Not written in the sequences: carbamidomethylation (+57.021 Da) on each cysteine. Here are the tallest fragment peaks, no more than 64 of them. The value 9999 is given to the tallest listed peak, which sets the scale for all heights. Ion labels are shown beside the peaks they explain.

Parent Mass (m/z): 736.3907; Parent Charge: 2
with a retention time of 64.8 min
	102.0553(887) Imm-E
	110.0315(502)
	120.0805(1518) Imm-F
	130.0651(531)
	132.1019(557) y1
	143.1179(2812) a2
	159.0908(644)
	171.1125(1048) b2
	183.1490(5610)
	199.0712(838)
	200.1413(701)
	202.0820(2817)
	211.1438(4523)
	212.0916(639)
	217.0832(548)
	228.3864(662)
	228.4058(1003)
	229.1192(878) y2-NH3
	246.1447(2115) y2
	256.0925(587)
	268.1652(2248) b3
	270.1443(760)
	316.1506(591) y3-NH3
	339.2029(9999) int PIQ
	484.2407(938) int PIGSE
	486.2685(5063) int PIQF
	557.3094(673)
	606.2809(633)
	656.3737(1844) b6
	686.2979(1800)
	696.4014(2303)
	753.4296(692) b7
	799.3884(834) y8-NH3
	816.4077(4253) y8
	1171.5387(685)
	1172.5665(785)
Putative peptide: AVPIQFPIGSESNL
ID confidence: very strong
Modifications: none | Calculated mass: 1470.7718 Da | Precursor mass error: -3.4 ppm | Intensity explained: 57% | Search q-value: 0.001 | Source protein: Elongation factor G (fusA, B8H414) | Species: Caulobacter vibrioides | Neutral mass: 1470.767 Da | Cleavage: one end was not made by the enzyme | Order not shown by the fragments: A1-V2, I4-F6, I8-S12

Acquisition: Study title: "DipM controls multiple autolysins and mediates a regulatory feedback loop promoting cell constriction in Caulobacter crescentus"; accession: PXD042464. The material is from Caulobacter vibrioides. Conditions of this sample: strain: NA1000 derivative; material: cells; extract: anti-FLAG co-immunoprecipitation after formaldehyde crosslinking. Enzyme used for proteolysis: trypsin. MS instrument: Q Exactive Plus | fragmentation: HCD.